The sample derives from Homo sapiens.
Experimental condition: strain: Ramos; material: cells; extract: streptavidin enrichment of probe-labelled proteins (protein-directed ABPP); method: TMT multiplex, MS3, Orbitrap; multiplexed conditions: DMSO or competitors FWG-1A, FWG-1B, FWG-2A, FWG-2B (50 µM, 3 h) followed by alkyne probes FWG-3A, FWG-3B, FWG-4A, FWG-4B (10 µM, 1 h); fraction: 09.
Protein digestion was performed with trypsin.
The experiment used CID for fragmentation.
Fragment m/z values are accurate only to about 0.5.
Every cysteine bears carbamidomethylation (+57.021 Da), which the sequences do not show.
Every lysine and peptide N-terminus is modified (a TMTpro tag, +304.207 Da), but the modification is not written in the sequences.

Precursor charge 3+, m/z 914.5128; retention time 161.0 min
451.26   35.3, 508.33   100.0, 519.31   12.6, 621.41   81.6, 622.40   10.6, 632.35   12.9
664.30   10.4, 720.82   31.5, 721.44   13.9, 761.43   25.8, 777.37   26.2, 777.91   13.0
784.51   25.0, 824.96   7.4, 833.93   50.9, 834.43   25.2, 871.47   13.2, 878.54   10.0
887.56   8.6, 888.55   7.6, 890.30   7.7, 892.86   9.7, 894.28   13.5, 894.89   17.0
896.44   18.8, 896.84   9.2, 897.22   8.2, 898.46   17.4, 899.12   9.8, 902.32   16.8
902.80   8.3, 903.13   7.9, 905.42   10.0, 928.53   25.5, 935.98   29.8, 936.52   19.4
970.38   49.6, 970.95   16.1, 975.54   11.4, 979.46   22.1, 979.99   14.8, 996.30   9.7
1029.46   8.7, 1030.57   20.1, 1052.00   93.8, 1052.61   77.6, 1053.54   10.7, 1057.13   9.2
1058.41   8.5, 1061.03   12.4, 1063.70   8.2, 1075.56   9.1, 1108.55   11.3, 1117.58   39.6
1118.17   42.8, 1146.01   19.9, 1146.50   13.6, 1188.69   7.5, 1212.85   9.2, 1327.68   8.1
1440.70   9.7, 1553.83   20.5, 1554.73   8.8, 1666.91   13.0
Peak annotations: y1+ (451.26), y2+ (508.33), y3+ (621.41), y4+ (784.51), y5+ (871.47), y6+ (928.53), y7+ (1075.56), y8+ (1188.69), b2+ (519.31), b3+ (632.35), b4+ (761.43), b7+ (1030.57), b10+ (1327.68), b10++ (664.30), b11+ (1440.70), b11++ (720.82), b12+ (1553.83), b12++ (777.37), b13+ (1666.91), b13++ (833.93), b15++ (935.98), b16++ (979.46), b17++ (1061.03), b18++ (1117.58), b19++ (1146.01), b13-H2O++ (824.96), b16-H2O++ (970.38), b17-H2O++ (1052.00), b18-H2O++ (1108.55), a6+ (887.56), b14-H2O++ or b6-NH3+ (898.46), y3+ M+1 (622.40), b12+ M+1 (1554.73)
Peptide: TLLEGPDPAELLLM(+15.99)GSYLGK (secure)
Modifications: oxidation on M14
Error: -1.9 ppm
Cleavages seen: 14 of 19
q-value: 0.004
Stretches of unproven order: T1-L2, G5-D7, P8-E10